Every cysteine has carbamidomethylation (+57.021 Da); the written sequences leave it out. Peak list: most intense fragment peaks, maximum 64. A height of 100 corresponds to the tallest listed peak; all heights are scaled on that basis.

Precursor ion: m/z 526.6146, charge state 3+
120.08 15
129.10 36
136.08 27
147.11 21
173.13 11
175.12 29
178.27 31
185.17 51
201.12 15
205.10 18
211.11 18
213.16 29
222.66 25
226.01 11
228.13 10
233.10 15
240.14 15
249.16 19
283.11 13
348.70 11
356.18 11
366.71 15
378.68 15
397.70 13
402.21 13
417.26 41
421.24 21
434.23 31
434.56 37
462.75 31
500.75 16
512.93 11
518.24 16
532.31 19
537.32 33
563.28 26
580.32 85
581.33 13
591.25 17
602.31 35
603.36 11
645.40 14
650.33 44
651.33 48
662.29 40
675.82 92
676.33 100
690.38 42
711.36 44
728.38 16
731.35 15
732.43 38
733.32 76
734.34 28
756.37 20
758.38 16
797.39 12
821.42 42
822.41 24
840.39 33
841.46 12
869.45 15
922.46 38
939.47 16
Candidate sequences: no peptide assigned

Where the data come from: The sample derives from Mus musculus. The study profiles the protein composition of 80S monosomes purified from nine adult mouse tissues to look for tissue-specific ribosome heterogeneity. It also profiles testes at 1, 2, 3 and 4 weeks after birth to follow ribosome composition during testis development. Sample details: material: brain; time: adult; extract: 80S ribosome (monosome) proteins. Proteolytic enzyme: trypsin. Instrument: Orbitrap Fusion Lumos (fragmentation by HCD).